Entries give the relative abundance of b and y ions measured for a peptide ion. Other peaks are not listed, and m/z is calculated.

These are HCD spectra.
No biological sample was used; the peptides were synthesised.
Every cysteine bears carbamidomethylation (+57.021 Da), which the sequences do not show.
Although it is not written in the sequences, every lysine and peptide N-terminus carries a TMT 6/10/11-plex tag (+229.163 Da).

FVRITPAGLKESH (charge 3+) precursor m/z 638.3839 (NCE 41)
ion 156.077: 100 y1
ion 243.109: 24 y2
ion 316.708: 18 b3^2
ion 365.208: 1 y4^2
ion 372.151: 6 y3
ion 373.250: 2 b4^2
ion 377.239: 22 b1
ion 423.774: 4 b5^2
ion 472.300: 3 b6^2
ion 476.307: 16 b2
ion 507.819: 3 b7^2
ion 534.306: 4 y8^2
ion 536.329: 4 b8^2
ion 592.871: 3 b9^2
ion 632.408: 5 b3
ion 729.409: 8 y4
ion 771.500: 3 b10^2
ion 836.022: 3 b11^2
ion 842.493: 3 y5
ion 846.540: 3 b5
ion 899.515: 7 y6
ion 970.552: 4 y7
ion 1067.605: 8 y8
ion 1071.651: 4 b8
ion 1168.652: 2 y9
ion 1184.735: 4 b9

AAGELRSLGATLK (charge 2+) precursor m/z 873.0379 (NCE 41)
ion 301.207: 49 b1
ion 372.244: 28 b2
ion 376.276: 100 y1
ion 414.250: 4 b6^2
ion 429.266: 17 b3
ion 489.360: 26 y2
ion 558.308: 62 b4
ion 578.338: 5 b10^2
ion 590.407: 19 y3
ion 594.387: 24 y9^2
ion 628.862: 4 b11^2
ion 661.445: 8 y4
ion 671.393: 29 b5
ion 687.419: 4 y11^2
ion 718.466: 23 y5
ion 827.494: 16 b6
ion 831.550: 9 y6
ion 914.526: 4 b7
ion 918.582: 18 y7
ion 1084.631: 4 b9
ion 1187.767: 5 y9
ion 1256.716: 4 b11
ion 1369.800: 5 b12

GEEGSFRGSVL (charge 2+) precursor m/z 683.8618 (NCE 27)
ion 132.102: 3 y1
ion 231.170: 16 y2
ion 287.192: 14 b1
ion 375.224: 2 y4
ion 416.234: 46 b2
ion 496.754: 83 b7^2
ion 525.264: 12 b8^2
ion 531.325: 3 y5
ion 545.277: 54 b3
ion 568.780: 22 b9^2
ion 602.298: 7 b4
ion 618.315: 100 b10^2
ion 689.330: 20 b5
ion 822.447: 28 y8
ion 836.399: 9 b6
ion 951.489: 18 y9
ion 1080.532: 5 y10

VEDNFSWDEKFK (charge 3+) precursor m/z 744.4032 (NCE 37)
ion 329.239: 29 b1
ion 376.276: 31 y1
ion 440.805: 24 y3^2
ion 458.281: 21 b2
ion 505.326: 100 y4^2
ion 523.344: 29 y2
ion 562.839: 10 y5^2
ion 573.308: 62 b3
ion 655.879: 11 y6^2
ion 687.351: 24 b4
ion 699.395: 13 y7^2
ion 772.929: 10 y8^2
ion 829.951: 32 y9^2
ion 834.419: 18 b5
ion 854.933: 12 b10^2
ion 880.602: 7 y3
ion 887.464: 12 y10^2
ion 921.452: 17 b6
ion 928.467: 8 b11^2
ion 951.986: 22 y11^2
ion 1009.645: 9 y4
ion 1107.531: 4 b7
ion 1124.672: 10 y5
ion 1222.558: 36 b8
ion 1310.751: 6 y6
ion 1351.600: 8 b9
ion 1397.783: 8 y7
ion 1544.851: 2 y8